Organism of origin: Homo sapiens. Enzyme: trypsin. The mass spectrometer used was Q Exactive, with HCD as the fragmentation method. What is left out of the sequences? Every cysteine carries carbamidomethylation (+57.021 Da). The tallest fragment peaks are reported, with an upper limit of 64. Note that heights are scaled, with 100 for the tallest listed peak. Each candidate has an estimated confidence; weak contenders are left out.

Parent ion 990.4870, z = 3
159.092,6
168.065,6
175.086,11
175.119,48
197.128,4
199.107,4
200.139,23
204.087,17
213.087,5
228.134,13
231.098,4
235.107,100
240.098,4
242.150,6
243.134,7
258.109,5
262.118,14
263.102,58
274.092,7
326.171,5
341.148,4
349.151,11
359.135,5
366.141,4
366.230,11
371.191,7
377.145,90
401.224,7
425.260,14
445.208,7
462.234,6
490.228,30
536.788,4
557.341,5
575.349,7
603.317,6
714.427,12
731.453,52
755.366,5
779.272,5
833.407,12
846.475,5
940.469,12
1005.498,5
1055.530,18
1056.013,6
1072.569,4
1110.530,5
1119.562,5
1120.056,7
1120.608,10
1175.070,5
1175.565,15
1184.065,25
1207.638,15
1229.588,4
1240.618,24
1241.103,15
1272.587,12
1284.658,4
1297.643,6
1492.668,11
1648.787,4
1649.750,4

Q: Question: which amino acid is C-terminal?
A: Arginine [R].

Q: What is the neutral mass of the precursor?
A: That works out to 2968.439 Da: (m/z − 1.00728) × 3.

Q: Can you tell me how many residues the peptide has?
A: The peptide is 26 residues long.

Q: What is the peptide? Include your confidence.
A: DFNLLEQTETLGVGYGCPEDSLISRR
Posterior probability: 0.99

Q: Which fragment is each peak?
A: 175.119 = y1; 200.139 = int NL-CO; 213.087 = int TE-H2O; 228.134 = int NL; 231.098 = int TE; 235.107 = a2; 240.098 = int EQ-H2O; 243.134 = int LE; 258.109 = int EQ; 262.118 = int FN; 263.102 = b2; 349.151 = a3; 359.135 = b3-H2O; 366.230 = y6 2+; 377.145 = b3; 401.224 = y3-NH3; 462.234 = a4; 490.228 = b4; 536.788 = y9 2+; 603.317 = b5; 714.427 = y6-NH3; 731.453 = y6; 755.366 = y13 2+; 833.407 = y15 2+; 846.475 = y7; 940.469 = y17 2+; 1055.530 = y19 2+; 1072.569 = y9; 1110.530 = y20-H2O 2+; 1119.562 = y20 2+; 1120.056 = y20 2+ M+1; 1175.070 = y21-H2O 2+; 1175.565 = y21-NH3 2+; 1184.065 = y21 2+; 1240.618 = y22 2+; 1272.587 = y11-NH3; 1492.668 = y13-NH3; 1648.787 = y15-NH3
Likely also present: AGLELGAEPETIVNSGLISPEGLAIDHIR, charge 3, m/z 991.20; its peaks: 242.150 = b3; 371.191 = b4; 425.260 = y3; 1120.608 = y10; 1207.638 = y11